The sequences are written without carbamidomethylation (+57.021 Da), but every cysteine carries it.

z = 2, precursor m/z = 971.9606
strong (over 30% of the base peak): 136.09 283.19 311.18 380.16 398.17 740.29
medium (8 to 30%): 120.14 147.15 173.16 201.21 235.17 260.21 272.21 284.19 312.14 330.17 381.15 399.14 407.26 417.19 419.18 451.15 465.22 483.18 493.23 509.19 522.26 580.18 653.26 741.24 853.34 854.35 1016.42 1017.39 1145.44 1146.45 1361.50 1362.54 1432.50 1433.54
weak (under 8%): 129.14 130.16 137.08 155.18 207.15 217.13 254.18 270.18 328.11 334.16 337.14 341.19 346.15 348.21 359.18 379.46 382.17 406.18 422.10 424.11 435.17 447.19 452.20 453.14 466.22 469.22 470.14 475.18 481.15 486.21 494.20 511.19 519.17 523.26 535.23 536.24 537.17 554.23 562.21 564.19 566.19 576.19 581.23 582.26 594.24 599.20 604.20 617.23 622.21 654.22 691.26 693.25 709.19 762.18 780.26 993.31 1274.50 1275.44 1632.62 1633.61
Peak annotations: 120.14 = imm F; 147.15 = y1; 260.21 = y2; 283.19 = a2; 311.18 = b2; 380.16 = b3-H2O; 381.15 = b3-H2O M+1; 398.17 = b3; 399.14 = b3 M+1; 407.26 = y3; 483.18 = a4; 493.23 = b4-H2O; 509.19 = y8^2+; 511.19 = b4; 522.26 = y4; 523.26 = y4 M+1; 554.23 = a5; 564.19 = b5-H2O; 582.26 = b5; 653.26 = y5; 654.22 = y5 M+1; 740.29 = y6; 741.24 = y6 M+1; 780.26 = b7-H2O; 853.34 = y7; 854.35 = y7 M+1; 1016.42 = y8; 1017.39 = y8 M+1; 1145.44 = y9; 1146.45 = y9 M+1; 1274.50 = y10; 1275.44 = y10 M+1; 1361.50 = y11; 1362.54 = y11 M+1; 1432.50 = y12; 1433.54 = y12 M+1; 1632.62 = y14; 1633.61 = y14 M+1
ID: YFSIASEEYISMDFLK
Certainty: near certain, 99%
Calculated monoisotopic mass: 1941.9070 Da
Error: -0.2 ppm
Residues the ladder does not order: Y1-F2

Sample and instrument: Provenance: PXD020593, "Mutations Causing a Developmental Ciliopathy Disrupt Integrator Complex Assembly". Organisms in this study: Drosophila melanogaster and Homo sapiens. Conditions of this sample: strain: S2. The proteins underwent trypsin digestion. The instrument in this experiment was Orbitrap Fusion. Expect fragment mass errors of up to 0.5 m/z.